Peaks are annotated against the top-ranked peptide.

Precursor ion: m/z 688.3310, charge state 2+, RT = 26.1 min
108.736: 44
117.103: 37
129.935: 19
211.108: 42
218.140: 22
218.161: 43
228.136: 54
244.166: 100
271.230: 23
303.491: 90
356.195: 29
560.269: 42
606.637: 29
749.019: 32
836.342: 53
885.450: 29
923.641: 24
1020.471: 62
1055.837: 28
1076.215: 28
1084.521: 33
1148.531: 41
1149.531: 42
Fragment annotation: y_2 +PK (244.166), y_5 +SND (560.269), y_7 +M[Oxidation]E (836.342), y_9 +AL (1020.471), y_10 +Q (1148.531), b_2 +VQ (228.136), b_3 +Q (356.195), b_2-NH3 (211.108), y_10 isotope (1149.531)
What it could be:
- VQQALM[Oxidation]ESNDPK | strong
Elemental formula: C56H94N16O22S
Monoisotopic mass: 1374.6449 Da
Precursor mass error: +1.8 ppm
Intensity explained: 49%
Cleavages seen: 5 of 11
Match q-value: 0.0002
Source protein: EG:152A3.5 protein (Fbgn0003116;pn protein) (pn, O18399)
Protein's organism: Drosophila melanogaster
Measured neutral mass: 1374.647 Da

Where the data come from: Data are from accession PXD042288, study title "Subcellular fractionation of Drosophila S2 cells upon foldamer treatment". The sample material stems from Drosophila melanogaster. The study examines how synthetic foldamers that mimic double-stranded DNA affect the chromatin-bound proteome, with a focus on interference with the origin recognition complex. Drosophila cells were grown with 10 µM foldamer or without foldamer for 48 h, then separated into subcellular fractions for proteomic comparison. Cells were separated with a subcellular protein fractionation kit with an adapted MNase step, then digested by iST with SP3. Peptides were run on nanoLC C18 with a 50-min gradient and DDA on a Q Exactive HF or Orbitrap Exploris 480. Conditions of this sample: material: cultured cells; medium: Schneider's Drosophila medium; time: 48 h. The proteins had been digested by trypsin. Fragmentation by HCD; spectra measured on Q Exactive HF.